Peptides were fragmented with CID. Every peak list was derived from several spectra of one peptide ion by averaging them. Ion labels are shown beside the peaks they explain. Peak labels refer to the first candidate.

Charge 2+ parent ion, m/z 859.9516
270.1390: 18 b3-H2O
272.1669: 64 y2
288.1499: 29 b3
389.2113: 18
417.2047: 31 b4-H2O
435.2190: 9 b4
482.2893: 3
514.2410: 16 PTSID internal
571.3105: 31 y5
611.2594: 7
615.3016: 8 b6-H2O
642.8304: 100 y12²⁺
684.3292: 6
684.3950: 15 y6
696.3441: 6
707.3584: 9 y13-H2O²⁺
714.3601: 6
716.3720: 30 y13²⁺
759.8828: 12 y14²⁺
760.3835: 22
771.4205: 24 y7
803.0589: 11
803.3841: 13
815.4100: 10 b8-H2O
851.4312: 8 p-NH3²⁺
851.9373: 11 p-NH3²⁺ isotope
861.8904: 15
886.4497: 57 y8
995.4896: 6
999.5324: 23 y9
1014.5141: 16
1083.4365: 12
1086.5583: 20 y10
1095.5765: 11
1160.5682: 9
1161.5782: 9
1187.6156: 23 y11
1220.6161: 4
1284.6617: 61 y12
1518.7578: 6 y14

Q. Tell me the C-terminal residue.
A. Residue: arginine (R).

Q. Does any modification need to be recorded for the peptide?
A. No, nothing to report.

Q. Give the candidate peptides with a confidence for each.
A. SISFPTSIDSIALDPR
Conf.: 0.99

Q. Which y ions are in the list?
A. y2, y5, y6, y7, y8, y9, y10, y11, y12, y13 and y14.

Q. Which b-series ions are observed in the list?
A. b3 and b4.

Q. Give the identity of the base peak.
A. m/z: 642.8304 | Ion: y12²⁺ | Description: the last 12 residues (PTSIDSIALDPR), charge 2+

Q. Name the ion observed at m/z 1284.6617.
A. The peak at m/z 1284.6617 is the ion y12, which here means the last 12 residues (PTSIDSIALDPR), charge 1+.